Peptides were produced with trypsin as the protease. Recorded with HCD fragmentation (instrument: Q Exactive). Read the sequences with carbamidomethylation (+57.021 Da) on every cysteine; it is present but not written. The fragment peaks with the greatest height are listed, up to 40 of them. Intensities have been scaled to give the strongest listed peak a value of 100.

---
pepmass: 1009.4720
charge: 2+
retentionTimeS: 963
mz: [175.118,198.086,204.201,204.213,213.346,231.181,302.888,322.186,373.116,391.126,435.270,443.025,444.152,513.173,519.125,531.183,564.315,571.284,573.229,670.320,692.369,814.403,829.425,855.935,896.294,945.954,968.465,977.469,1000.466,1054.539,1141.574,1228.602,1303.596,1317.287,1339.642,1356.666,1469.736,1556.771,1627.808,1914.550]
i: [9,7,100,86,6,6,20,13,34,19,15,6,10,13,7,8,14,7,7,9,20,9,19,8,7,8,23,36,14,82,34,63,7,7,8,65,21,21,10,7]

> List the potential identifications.
ENM[Oxidation]ASLQSSPQHQELFR
Conf.: 99%

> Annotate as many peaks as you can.
- 175.118: y1
- 322.186: y2
- 373.116: b3-H2O
- 391.126: b3
- 435.270: y3
- 444.152: b4-H2O
- 531.183: b5-H2O
- 564.315: y4
- 571.284: y9++
- 670.320: y11-NH3++
- 692.369: y5
- 814.403: y14++
- 829.425: y6
- 977.469: prec-CH4SO++
- 1000.466: prec-H2O++
- 1054.539: y8
- 1141.574: y9
- 1228.602: y10
- 1339.642: y11-NH3
- 1356.666: y11
- 1469.736: y12
- 1556.771: y13
- 1627.808: y14

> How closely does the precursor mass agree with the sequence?
The expected m/z is 1009.4734, making the error -1.4 ppm.